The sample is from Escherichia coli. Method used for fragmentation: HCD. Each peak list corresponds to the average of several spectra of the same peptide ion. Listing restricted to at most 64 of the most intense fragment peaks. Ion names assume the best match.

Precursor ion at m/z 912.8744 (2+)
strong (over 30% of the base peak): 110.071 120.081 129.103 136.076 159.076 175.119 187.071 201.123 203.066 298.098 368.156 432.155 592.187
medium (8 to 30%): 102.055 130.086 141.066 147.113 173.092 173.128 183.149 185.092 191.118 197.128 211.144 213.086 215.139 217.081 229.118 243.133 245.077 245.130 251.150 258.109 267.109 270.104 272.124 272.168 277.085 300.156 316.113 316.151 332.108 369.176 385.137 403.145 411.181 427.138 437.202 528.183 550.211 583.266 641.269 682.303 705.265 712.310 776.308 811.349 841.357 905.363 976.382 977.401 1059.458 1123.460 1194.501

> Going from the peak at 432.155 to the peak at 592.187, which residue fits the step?
Gap 160.032: cysteine (C) with carbamidomethylation, residue mass 160.031.

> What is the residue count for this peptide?
16 residues long.

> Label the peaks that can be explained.
* 102.055 = imm(E)
* 110.071 = imm(H)
* 120.081 = imm(F)
* 159.076 = a2
* 187.071 = b2
* 272.124 = internal AEA
* 277.085 = y2-18
* 300.156 = b3
* 316.113 = internal DEA
* 316.151 = internal ISD
* 332.108 = internal SDE
* 368.156 = y3-64
* 369.176 = b4-18
* 403.145 = internal SDEA
* 411.181 = internal LC(+57.02)H
* 427.138 = internal C(+57.02)HE
* 432.155 = y3
* 528.183 = y4-64
* 592.187 = y4
* 641.269 = y5-64
* 705.265 = y5
* 712.310 = y6-64
* 776.308 = y6
* 841.357 = y7-64
* 905.363 = y7
* 976.382 = y8
* 977.401 = y8 isotope
* 1059.458 = y9-64
* 1123.460 = y9
* 1194.501 = y10

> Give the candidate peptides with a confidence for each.
GEISDEAFAEALC(+57.02)HEM(+15.99) (prob. 99%)

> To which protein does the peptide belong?
Alpha-D-glucose 1-phosphate phosphatase YihX (yihX, P0A8Y3), residues 50 to 65.

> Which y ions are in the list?
y3, y4, y5, y6, y7, y8, y9 and y10.